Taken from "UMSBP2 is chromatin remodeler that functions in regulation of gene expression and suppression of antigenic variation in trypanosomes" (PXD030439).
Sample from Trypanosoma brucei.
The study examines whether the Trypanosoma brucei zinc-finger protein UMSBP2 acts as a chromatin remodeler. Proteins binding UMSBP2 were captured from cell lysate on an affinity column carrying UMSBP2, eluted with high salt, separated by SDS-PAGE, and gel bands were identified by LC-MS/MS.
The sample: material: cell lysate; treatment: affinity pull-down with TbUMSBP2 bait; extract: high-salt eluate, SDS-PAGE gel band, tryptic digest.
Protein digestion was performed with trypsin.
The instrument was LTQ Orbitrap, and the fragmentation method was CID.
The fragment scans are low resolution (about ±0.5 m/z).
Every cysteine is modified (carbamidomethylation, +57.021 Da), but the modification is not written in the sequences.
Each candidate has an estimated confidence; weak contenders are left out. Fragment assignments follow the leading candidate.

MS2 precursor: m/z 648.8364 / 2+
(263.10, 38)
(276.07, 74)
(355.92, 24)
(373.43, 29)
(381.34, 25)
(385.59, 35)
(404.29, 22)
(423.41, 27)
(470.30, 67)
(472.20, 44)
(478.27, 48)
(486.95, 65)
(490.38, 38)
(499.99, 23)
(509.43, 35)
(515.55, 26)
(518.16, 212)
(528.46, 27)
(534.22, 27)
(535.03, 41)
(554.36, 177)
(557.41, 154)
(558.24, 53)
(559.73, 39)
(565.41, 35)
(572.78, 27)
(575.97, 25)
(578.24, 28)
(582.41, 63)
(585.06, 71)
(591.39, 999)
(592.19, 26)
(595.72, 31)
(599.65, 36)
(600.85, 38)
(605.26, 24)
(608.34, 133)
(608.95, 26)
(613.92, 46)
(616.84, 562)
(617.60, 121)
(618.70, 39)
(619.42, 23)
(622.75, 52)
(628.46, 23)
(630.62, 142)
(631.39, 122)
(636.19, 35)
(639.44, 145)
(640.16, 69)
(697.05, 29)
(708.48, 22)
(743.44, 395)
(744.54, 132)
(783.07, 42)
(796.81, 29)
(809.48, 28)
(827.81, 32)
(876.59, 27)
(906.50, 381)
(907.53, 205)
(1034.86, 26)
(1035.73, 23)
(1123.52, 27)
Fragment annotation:
ion	m/z
y4	470.30
y5 +S	557.41
y7 +SV	743.44
y8 +Y	906.50
y9++ +K	518.16
y10++ +M[Oxidation]	591.39
b2 +DM[Oxidation]	263.10
b4 +KY	554.36
y5 13C	558.24
y7 13C	744.54
y8 13C	907.53
Best match: DM[Oxidation]KYSVSPVVR (prob. 99%)
Modifications: oxidation on M2; Molecular formula: C56H93N15O18S; Precursor mass error: +3.0 ppm; Explained intensity: 50%; Cleavages seen: 6 of 10; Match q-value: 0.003; Protein match: Elongation factor 2 (Tb10.70.2650, Q38BE4); Species: Trypanosoma brucei; Stretches of unproven order: S5-V6, P8-R11